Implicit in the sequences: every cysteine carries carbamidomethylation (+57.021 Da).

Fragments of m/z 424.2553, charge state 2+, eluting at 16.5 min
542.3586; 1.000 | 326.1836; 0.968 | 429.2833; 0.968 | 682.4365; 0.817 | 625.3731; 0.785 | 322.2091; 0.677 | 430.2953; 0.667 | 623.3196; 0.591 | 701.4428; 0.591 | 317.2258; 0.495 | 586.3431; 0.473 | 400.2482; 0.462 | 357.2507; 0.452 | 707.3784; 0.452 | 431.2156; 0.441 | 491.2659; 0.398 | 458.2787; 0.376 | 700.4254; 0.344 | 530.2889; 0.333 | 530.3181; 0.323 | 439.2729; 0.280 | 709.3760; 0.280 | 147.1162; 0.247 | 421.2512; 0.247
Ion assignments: 357.25 y3 +LPK, 542.36 y5 +GK, 322.21 y6++ +T, 700.43 y7 +G, 491.27 b5, 682.44 y7-H2O, 586.34 b6-H2O
Peptide candidates: {"FGTGKLPK": 0.95}
Chemical formula: C40H66N10O10; Calculated mass: 846.4963 Da; Mass error: -0.3 ppm; Intensity explained: 33%; Backbone bonds with an ion: 4 of 7; Source protein: Uncharacterized protein (Fjoh_4154, A5FCA6); Observed mass: 846.496 Da; Order taken from the database: G4-K5, L6-K8

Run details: The sample was obtained from Flavobacterium johnsoniae. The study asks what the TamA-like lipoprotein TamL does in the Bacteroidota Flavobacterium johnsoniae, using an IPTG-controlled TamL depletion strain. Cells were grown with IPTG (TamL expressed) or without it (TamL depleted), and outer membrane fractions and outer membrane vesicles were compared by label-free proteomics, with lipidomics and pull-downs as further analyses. For digestion, trypsin was used. The mass spectrometer used for acquisition was timsTOF Pro.